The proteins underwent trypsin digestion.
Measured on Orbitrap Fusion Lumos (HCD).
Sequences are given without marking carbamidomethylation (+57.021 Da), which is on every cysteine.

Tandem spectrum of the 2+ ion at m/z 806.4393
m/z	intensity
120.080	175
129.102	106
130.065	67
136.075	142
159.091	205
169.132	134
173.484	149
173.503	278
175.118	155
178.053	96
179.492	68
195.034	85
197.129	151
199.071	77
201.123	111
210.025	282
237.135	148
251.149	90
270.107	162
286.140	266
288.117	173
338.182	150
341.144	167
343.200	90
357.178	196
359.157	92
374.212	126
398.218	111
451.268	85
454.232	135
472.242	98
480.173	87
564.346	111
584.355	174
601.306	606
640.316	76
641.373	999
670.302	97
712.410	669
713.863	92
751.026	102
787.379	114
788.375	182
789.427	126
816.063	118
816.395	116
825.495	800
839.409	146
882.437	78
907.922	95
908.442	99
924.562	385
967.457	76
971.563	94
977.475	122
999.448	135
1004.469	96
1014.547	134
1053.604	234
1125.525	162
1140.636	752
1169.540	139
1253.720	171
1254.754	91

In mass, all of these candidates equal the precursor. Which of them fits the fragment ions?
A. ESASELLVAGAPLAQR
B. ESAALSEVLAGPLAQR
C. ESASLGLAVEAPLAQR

(B)
Matched b and y ions per candidate: 5 for A, 14 for B and 4 for C.

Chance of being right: 99%
Annotated peaks: 175.12 y1, 199.07 b2-H2O, 201.12 internal LS, 270.11 b3-H2O, 288.12 b3, 341.14 b4-H2O, 343.20 internal SAAL, 359.16 b4, 374.21 y3, 454.23 b5-H2O, 472.24 b5, 584.36 y5, 641.37 y6, 670.30 b7-H2O, 712.41 y7, 787.38 b8, 825.50 y8, 924.56 y9, 1053.60 y10, 1140.64 y11, 1253.72 y12